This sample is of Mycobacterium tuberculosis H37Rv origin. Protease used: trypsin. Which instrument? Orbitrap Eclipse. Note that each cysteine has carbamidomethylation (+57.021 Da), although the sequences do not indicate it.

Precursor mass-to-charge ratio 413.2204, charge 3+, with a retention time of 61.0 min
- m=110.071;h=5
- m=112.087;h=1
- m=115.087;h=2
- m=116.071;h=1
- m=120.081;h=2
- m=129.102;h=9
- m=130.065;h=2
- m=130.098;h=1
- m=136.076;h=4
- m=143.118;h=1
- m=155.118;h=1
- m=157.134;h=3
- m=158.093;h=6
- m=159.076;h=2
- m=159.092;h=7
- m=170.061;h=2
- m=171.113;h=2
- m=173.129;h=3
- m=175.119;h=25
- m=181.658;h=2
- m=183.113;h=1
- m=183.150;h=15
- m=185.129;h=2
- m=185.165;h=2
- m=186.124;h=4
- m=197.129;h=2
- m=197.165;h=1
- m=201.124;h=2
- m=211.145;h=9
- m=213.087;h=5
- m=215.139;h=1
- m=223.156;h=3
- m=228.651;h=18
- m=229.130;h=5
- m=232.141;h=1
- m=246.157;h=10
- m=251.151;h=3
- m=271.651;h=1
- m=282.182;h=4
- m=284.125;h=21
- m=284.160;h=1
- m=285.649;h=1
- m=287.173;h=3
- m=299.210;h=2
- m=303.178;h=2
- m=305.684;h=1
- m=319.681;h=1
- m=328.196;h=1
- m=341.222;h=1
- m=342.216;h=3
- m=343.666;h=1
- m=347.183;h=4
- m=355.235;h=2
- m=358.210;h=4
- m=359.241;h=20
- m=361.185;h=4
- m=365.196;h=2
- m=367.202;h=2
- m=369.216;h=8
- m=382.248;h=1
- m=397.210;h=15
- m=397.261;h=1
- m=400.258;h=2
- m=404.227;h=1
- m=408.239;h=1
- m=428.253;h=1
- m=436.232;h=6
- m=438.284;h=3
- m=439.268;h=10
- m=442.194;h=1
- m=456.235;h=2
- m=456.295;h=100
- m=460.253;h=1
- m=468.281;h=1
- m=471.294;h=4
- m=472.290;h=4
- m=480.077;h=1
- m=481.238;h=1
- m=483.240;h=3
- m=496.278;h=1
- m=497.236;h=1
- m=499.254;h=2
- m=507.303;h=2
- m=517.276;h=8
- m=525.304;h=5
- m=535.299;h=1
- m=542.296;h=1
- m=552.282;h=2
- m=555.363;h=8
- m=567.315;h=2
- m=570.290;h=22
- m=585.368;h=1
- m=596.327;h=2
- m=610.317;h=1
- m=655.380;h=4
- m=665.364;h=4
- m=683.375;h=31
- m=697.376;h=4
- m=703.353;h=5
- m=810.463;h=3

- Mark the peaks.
  175.12 is y1 +R | 361.19 is y3 +GE | 460.25 is y4 +V | 517.28 is y5 +G | 703.35 is y6 +W | 251.15 is b2 +HI | 365.20 is b3 +N | 436.23 is b4 +A | 535.30 is b5 +V | 158.09 is y1-NH3 | 343.67 is y6-NH3++ | 347.18 is b3-H2O | 223.16 is a2 | 408.24 is a4 | 507.30 is a5 | 110.07 is immonium H | 112.09 is immonium R-NH3 | 159.09 is immonium W

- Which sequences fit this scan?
    HINAVWGVGER, 99%
Likely co-fragmented peptide: AGVTVITLGNHR (3+), giving 428.25 is b5 | 483.24 is y4 | 596.33 is y5 | 697.38 is y6 | 810.46 is y7